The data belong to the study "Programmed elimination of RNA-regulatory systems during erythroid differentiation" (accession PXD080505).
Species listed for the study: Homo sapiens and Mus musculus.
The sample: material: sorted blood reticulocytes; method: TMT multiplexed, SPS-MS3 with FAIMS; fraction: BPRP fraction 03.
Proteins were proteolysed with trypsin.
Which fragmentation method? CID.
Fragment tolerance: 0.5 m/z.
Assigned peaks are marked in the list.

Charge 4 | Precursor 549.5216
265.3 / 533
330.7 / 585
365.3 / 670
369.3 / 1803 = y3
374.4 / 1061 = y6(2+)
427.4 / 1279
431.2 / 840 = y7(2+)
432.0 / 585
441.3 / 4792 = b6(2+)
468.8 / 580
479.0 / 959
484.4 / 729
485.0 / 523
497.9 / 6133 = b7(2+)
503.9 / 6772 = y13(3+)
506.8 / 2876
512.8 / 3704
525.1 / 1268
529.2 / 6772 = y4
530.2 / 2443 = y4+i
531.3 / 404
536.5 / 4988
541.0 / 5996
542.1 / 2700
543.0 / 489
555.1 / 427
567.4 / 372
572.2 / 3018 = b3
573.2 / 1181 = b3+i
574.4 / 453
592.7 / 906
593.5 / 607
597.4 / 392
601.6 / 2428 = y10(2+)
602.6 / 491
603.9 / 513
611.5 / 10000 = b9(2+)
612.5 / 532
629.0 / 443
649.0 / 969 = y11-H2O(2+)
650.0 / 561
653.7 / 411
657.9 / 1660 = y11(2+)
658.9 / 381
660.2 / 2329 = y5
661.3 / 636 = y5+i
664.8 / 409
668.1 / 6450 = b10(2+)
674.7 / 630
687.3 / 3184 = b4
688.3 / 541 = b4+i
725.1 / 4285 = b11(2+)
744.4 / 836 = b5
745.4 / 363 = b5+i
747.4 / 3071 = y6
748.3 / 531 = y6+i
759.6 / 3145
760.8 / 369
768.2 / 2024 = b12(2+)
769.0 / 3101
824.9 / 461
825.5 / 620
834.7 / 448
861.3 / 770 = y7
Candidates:
1. [TMT6plex]-NIDDGHIININSMC[Carbamidomethyl]GHR 99%
Modifications: a TMT 6/10/11-plex tag on the N-terminus and carbamidomethylation on C14 | Matched intensity: 63% | Bond coverage: 11 of 16 | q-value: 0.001 | Species: Mus musculus | Order taken from the database: N1-D3, I8-N9, G15-R17